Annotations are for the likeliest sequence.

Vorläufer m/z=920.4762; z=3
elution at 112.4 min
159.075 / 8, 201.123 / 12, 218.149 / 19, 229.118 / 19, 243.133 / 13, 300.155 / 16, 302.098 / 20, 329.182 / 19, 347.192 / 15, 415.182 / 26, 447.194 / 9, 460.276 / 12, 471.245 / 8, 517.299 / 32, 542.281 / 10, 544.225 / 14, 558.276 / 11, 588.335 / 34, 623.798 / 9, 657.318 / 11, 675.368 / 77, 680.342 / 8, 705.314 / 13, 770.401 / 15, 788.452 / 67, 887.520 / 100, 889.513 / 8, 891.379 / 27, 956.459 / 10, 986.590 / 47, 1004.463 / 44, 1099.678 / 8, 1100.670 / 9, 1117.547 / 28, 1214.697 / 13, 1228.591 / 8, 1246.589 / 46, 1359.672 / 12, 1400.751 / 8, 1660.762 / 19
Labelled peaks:
SA internal 159.075
a2 201.123
y2 218.149
b2 229.118
EI internal 243.133
GEI internal 300.155
DAD internal 302.098
y3-H2O 329.182
y3 347.192
IDAD internal 415.182
LM(+15.99)GE internal 447.194
y4 460.276
LEID internal 471.245
y5 517.299
b5 558.276
y6 588.335
y7 675.368
b6 705.314
y8 788.452
y9 887.520
b8 891.379
y10 986.590
b9 1004.463
y11 1099.678
b10 1117.547
y12 1214.697
b11 1246.589
b12 1359.672
y14 1400.751
b15 1660.762
Top candidate: VEDTLM(+15.99)GEILEIDADLVVLSAGLEAK (confidence 99%)
PTMs: oxidation on M6
Formula: C120H203N27O44S
Calculated mass: 2758.4198 Da
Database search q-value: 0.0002
From protein: H(2)/formate:CoB-CoM heterodisulfide,ferredoxin reductase subunit A (hdrA, Q6LWL2)
Position in protein: 473-498

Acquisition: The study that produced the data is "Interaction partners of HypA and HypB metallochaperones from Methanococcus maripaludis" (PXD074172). Derived from Methanococcus maripaludis. Conditions of this sample: material: Strep-Tactin affinity-purified protein complexes. Proteolysis: trypsin. The instrument used was Orbitrap Fusion Lumos.